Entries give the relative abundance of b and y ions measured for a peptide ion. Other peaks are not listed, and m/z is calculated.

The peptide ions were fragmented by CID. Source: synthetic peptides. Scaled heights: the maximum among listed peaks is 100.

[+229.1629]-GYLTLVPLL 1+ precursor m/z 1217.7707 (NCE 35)
> [450.255, 2] b2
> [563.339, 2] b3
> [664.387, 8] b4
> [777.471, 32] b5
> [876.539, 100] b6
> [973.592, 3] b7
> [1086.676, 10] b8

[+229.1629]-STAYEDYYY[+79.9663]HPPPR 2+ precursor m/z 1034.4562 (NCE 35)
> [317.202, 9] b1
> [369.224, 8] y3
> [418.250, 7] b2
> [466.277, 86] y4
> [489.287, 11] b3
> [505.218, 4] y7^2
> [586.750, 4] y8^2
> [603.336, 15] y5
> [644.263, 3] y9^2
> [652.350, 18] b4
> [708.785, 6] y10^2
> [781.393, 34] b5
> [790.316, 6] y11^2
> [801.821, 8] b10^2
> [825.835, 31] y12^2
> [846.366, 20] y6
> [850.348, 8] b11^2
> [876.359, 6] y13^2
> [896.420, 100] b6
> [898.874, 50] b12^2
> [947.400, 15] b13^2
> [1009.429, 26] y7
> [1059.483, 5] b7
> [1172.492, 61] y8
> [1222.547, 10] b8
> [1287.519, 10] y9
> [1416.562, 5] y10
> [1465.576, 10] b9
> [1579.625, 5] y11
> [1602.635, 19] b10
> [1650.662, 3] y12
> [1699.688, 4] b11
> [1751.710, 2] y13
> [1796.741, 5] b12
> [1893.793, 2] b13

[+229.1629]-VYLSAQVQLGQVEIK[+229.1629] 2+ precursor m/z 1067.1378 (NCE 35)
> [329.239, 15] b1
> [376.276, 31] y1
> [489.360, 33] y2
> [492.302, 35] b2
> [572.350, 1] y8^2
> [605.386, 42] b3
> [618.402, 39] y3
> [685.914, 1] y10^2
> [692.418, 37] b4
> [717.471, 28] y4
> [763.455, 29] b5
> [845.529, 13] y5
> [891.514, 88] b6
> [902.551, 100] y6
> [990.582, 78] b7
> [1015.635, 56] y7
> [1118.641, 59] b8
> [1143.693, 63] y8
> [1231.725, 52] b9
> [1242.762, 50] y9
> [1288.746, 15] b10
> [1370.820, 31] y10
> [1416.805, 22] b11
> [1441.858, 27] y11
> [1515.873, 22] b12
> [1528.890, 42] y12
> [1641.974, 18] y13
> [1644.916, 22] b13
> [1758.000, 19] b14
> [1805.037, 19] y14

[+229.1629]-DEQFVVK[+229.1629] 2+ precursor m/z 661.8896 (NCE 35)
> [345.197, 60] b1
> [376.276, 93] y1
> [425.273, 7] y5^2
> [474.240, 73] b2
> [475.344, 93] y2
> [574.413, 87] y3
> [602.298, 67] b3
> [721.481, 80] y4
> [749.367, 67] b4
> [848.435, 100] b5
> [849.540, 87] y5
> [947.504, 73] b6
> [978.582, 53] y6

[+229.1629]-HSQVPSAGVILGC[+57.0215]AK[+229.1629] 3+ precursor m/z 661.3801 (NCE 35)
> [304.175, 1] y3^2
> [376.276, 26] y1
> [389.228, 3] y5^2
> [433.240, 4] b6^2
> [445.770, 3] y6^2
> [447.313, 18] y2
> [468.759, 2] b7^2
> [495.304, 1] y7^2
> [497.269, 12] b8^2
> [523.815, 2] y8^2
> [546.804, 64] b9^2
> [559.334, 2] y9^2
> [582.320, 6] b3
> [602.850, 5] y10^2
> [603.346, 100] b10^2
> [607.344, 23] y3
> [651.376, 7] y11^2
> [664.365, 1] y4
> [681.388, 13] b4
> [688.398, 38] b12^2
> [700.910, 1] y12^2
> [764.940, 2] y13^2
> [768.414, 21] b13^2
> [777.449, 16] y5
> [778.441, 7] b5
> [803.932, 22] b14^2
> [808.456, 1] y14^2
> [865.473, 1] b6
> [890.533, 7] y6
> [936.510, 2] b7
> [993.531, 2] b8
> [1092.600, 5] b9
> [1205.684, 2] b10

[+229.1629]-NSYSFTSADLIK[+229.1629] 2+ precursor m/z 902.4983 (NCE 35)
> [344.213, 13] b1
> [376.276, 62] y1
> [431.245, 15] b2
> [489.360, 17] y2
> [594.308, 21] b3
> [602.444, 94] y3
> [681.341, 24] b4
> [717.471, 17] y4
> [788.508, 15] y5
> [828.409, 19] b5
> [875.540, 31] y6
> [929.457, 20] b6
> [976.588, 27] y7
> [1016.489, 13] b7
> [1087.526, 9] b8
> [1123.656, 18] y8
> [1202.553, 100] b9
> [1210.688, 29] y9
> [1315.637, 25] b10
> [1373.751, 11] y10
> [1428.721, 26] b11
> [1460.783, 12] y11

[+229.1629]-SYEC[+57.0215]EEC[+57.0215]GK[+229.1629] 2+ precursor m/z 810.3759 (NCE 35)
> [317.202, 25] b1
> [376.276, 48] y1
> [426.210, 7] y5^2
> [433.297, 45] y2
> [480.266, 25] b2
> [506.225, 11] y6^2
> [570.747, 30] y7^2
> [593.328, 91] y3
> [609.308, 98] b3
> [652.278, 16] y8^2
> [722.370, 100] y4
> [769.339, 77] b4
> [851.413, 18] y5
> [898.381, 50] b5
> [1011.444, 89] y6
> [1027.424, 59] b6
> [1140.486, 39] y7
> [1187.455, 27] b7
> [1244.476, 11] b8
> [1303.550, 39] y8